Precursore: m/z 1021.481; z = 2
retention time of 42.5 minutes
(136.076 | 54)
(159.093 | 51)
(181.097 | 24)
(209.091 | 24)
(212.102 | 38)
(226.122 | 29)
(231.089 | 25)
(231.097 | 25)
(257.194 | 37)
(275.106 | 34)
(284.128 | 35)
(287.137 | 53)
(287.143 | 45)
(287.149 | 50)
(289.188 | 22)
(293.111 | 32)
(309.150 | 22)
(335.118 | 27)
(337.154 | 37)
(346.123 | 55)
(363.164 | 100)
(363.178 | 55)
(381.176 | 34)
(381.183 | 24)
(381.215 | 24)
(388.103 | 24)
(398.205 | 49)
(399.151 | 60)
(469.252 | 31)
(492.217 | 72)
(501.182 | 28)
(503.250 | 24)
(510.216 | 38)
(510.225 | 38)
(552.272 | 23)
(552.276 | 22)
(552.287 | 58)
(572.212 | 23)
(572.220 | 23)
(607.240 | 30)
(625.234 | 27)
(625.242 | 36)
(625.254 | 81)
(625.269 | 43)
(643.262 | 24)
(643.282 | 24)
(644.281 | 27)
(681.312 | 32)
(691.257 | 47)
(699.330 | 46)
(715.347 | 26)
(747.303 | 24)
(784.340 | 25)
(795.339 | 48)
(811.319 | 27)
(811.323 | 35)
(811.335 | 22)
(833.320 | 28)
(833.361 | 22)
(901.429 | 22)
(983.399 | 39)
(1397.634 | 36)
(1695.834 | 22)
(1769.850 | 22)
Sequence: [Gln->pyro-Glu]-QPATEDWSAAPTAQATEWV
Confidence in the match: 90%
Neutral mass: 2040.947 Da
Stretches of unproven order: Q1-P2, A3-T4, S8-V19
Annotated peaks: imm W 159.093, a(2)+ 181.097, b(2)+ 209.091, int(TED) 346.123, b(4)-H2O+ 363.164, b(4)+ 381.176, int(PTAQ) 398.205, b(5)+ 510.216, b(6)-H2O+ 607.240, b(6)+ 625.242, b(7)+ 811.323

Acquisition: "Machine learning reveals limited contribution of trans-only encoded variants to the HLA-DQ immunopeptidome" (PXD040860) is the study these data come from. The sample was sourced from Homo sapiens. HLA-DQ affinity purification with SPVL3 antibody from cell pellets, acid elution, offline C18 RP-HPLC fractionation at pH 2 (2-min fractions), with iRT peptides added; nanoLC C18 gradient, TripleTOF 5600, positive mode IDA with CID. Sample conditions: run type: fraction series; strain: IHW09090; material: HLA-homozygous B lymphoblastoid cells; medium: RPMI with 15% fetal bovine serum and sodium pyruvate; extract: HLA-DQ-bound peptides (SPVL3 antibody affinity eluate); fraction: RP-HPLC fraction 25. The peptides were measured without protease digestion. Recorded on TripleTOF 5600.